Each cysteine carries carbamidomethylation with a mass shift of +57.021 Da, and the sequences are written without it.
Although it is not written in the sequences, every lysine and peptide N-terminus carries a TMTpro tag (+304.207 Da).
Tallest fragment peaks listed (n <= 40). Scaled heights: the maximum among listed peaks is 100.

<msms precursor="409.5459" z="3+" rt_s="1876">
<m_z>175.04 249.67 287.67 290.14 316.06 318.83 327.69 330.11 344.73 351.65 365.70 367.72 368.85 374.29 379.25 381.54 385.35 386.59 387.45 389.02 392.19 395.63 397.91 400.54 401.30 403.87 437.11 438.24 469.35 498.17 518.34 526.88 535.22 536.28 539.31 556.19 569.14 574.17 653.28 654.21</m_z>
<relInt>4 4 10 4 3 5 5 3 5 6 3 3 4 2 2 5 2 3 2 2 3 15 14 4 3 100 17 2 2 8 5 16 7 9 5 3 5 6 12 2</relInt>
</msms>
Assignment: SFNHFDR, 99%
Precursor error: -0.5 ppm
Cleavages seen: 6 of 6
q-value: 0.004
Observed mass: 1225.616 Da
Cleavage: one end was not made by the enzyme
Explained peaks: 403.87 precursor-H2O(3+); 437.11 y3; 526.88 b6(2+); 395.63 b4(2+); 653.28 b3; 287.67 y4(2+); 574.17 y4; 539.31 b2; 344.73 y5(2+); 175.04 y1; 290.14 y2; 392.19 b1; 654.21 b3 M+1; 469.35 b5(2+); 438.24 y3 M+1

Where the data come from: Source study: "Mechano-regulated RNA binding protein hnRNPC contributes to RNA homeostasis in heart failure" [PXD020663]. Source species: Homo sapiens. The study asks how extracellular matrix remodelling in heart failure changes the RNA-binding protein hnRNPC, its localisation to the sarcomeric Z-disk, and alternative splicing. The proteomics part uses hnRNPC immunoprecipitation and TMT-labelled quantitative proteomics. The digest was prepared with trypsin. The instrument was Orbitrap Fusion Lumos, and the fragmentation method was CID. Fragment tolerance: 0.5 m/z.